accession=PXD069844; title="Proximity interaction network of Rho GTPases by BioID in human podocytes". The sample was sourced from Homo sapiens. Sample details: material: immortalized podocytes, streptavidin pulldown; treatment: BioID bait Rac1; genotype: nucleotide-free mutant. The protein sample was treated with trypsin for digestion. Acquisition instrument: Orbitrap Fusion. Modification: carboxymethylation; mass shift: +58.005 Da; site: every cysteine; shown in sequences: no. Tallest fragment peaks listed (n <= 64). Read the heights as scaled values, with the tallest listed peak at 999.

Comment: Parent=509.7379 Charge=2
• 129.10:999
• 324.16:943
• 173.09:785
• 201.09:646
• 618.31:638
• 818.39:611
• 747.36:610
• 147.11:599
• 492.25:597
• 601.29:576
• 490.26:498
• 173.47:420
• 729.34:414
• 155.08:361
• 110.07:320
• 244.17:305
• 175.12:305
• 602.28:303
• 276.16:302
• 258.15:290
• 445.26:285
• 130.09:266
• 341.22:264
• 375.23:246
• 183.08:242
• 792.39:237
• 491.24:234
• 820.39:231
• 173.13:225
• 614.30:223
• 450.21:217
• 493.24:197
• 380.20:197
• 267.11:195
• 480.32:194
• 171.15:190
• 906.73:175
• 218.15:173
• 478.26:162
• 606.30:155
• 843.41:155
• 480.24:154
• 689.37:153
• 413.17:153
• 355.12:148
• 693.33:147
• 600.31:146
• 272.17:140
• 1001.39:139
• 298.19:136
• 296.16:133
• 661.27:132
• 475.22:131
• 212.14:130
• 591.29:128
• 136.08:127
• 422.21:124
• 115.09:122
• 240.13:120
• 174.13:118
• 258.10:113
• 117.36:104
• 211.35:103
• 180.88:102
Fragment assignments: 129.10: y1-H2O; 173.09: a2; 201.09: b2; 618.31: y5; 818.39: y7; 747.36: y6; 147.11: y1; 601.29: y5-NH3; 490.26: y4; 729.34: y6-H2O; 276.16: y2; 258.15: y2-H2O; 130.09: y1-NH3; 375.23: y3; 183.08: b2-H2O; 600.31: y5-H2O
Best candidate: EAAEQDVEK
Probability correct: 0.99
Modifications: none
Calculated monoisotopic mass: 1017.4615 Da
Precursor error: -0.2 ppm
Matched intensity: 44%
Backbone bonds with an ion: 7 of 8
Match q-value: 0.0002
Protein: Large ribosomal subunit protein eL13 (RPL13, P26373)
Protein positions: 201-209
Observed mass: 1017.461 Da